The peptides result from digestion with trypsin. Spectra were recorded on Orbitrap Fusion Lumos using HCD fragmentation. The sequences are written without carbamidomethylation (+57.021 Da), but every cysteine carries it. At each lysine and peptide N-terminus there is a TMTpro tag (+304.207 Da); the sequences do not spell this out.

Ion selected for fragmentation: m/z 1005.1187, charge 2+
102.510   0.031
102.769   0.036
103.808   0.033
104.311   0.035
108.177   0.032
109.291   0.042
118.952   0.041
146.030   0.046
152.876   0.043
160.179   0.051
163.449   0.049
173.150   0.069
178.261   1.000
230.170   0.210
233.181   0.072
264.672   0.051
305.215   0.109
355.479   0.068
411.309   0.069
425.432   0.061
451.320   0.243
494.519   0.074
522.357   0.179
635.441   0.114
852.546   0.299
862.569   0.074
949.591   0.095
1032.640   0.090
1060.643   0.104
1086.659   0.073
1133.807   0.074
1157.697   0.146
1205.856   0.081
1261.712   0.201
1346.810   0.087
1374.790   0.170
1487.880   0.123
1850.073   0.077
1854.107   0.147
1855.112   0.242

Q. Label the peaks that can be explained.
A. 451.320 = y1 +K | 522.357 = y2 +A | 635.441 = y3 +L | 862.569 = y5 +NL | 949.591 = y6 +S | 1086.659 = y7 +H | 1157.697 = y8 +A | 852.546 = b2 +KD | 1060.643 = b4 +AH | 1261.712 = b6 +SN | 1374.790 = b7 +L | 1487.880 = b8 +L | 1032.640 = a4 | 1346.810 = a7 | 305.215 = whole tag

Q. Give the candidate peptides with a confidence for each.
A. KDAHSNLLAK
Probability: 0.99

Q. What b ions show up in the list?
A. b2, b4, b6, b7 and b8.

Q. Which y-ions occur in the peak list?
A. y1, y2, y3, y5, y6, y7 and y8.